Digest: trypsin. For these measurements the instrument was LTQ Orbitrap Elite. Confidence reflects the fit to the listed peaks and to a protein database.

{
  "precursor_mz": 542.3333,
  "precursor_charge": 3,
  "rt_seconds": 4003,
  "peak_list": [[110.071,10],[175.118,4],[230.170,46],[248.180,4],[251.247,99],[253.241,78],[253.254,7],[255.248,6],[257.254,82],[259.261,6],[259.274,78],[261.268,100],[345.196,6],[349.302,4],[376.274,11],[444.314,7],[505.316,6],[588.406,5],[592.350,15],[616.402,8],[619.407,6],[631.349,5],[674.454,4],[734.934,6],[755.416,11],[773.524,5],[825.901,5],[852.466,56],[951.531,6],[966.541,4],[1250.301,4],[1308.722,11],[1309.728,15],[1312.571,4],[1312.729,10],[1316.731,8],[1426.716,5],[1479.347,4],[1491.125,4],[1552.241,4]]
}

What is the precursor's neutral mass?
Mass (neutral) 1623.978 Da, computed as (m/z − 1.00728) × 3.

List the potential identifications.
{"[+229.1629]-SK[+229.1629]VPYSEK[+229.1629]": "99%"}

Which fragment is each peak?
cleaved tag = 230.17 | y1 = 376.27 | y2 = 505.32 | y3 = 592.35 | b2 = 674.45 | y4 = 755.42 | b3 = 773.52 | y5 = 852.47 | y6 = 951.53